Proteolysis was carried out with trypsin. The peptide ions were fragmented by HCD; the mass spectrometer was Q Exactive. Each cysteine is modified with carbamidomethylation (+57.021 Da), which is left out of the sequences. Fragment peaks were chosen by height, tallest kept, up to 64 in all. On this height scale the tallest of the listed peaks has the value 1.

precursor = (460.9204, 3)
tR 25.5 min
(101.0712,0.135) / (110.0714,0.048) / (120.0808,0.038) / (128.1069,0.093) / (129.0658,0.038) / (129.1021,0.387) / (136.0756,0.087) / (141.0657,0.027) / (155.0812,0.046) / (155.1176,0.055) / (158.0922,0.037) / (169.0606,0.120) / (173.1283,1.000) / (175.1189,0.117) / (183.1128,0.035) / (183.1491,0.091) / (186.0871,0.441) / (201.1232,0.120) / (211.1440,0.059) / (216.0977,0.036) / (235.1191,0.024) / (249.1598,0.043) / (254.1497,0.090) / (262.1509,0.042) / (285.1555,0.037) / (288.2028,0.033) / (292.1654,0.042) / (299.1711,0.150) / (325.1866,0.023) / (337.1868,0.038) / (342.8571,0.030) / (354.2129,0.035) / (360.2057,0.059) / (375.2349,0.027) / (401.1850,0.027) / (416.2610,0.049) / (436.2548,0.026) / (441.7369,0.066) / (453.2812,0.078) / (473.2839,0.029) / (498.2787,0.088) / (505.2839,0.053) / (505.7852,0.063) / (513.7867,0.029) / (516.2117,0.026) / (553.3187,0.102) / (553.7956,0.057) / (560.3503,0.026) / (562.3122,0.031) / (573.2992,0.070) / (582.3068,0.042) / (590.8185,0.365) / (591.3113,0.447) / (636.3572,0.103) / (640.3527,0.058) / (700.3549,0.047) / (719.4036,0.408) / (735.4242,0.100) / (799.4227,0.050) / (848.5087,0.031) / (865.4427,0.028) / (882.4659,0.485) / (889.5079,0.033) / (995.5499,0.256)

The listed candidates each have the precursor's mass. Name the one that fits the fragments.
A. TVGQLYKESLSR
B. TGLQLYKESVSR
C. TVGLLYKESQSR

Answer: A (TVGQLYKESLSR).

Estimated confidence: very high
Fragment annotation:
m/z 175.1189: y1 +R
m/z 262.1509: y2 +S
m/z 375.2349: y3 +L
m/z 591.3113: y5 +ES
m/z 719.4036: y6 +K
m/z 360.2057: y6++
m/z 882.4659: y7 +Y
m/z 441.7369: y7++
m/z 995.5499: y8 +L
m/z 498.2787: y8++
m/z 562.3122: y9++ +Q
m/z 590.8185: y10++ +G
m/z 640.3527: y11++ +V
m/z 201.1232: b2 +TV
m/z 158.0922: y1-NH3
m/z 573.2992: y5-H2O
m/z 865.4427: y7-NH3
m/z 553.7956: y9-NH3++
m/z 582.3068: y10-NH3++
m/z 183.1128: b2-H2O
m/z 173.1283: a2
m/z 186.0871: GQ internal
m/z 285.1555: VGQ internal
m/z 292.1654: YK internal
m/z 299.1711: GQL internal
m/z 101.0712: Imm-Q
m/z 136.0756: Imm-Y
Apparently also in the isolation window: KAPGVM[+15.9949]DNPLVM[+15.9949]HQLR/4 at m/z 460.24, with y2 288.2028, b4 354.2129, y3 416.2610, b5 453.2812, y4 553.3187, y5 700.3549, y6 799.4227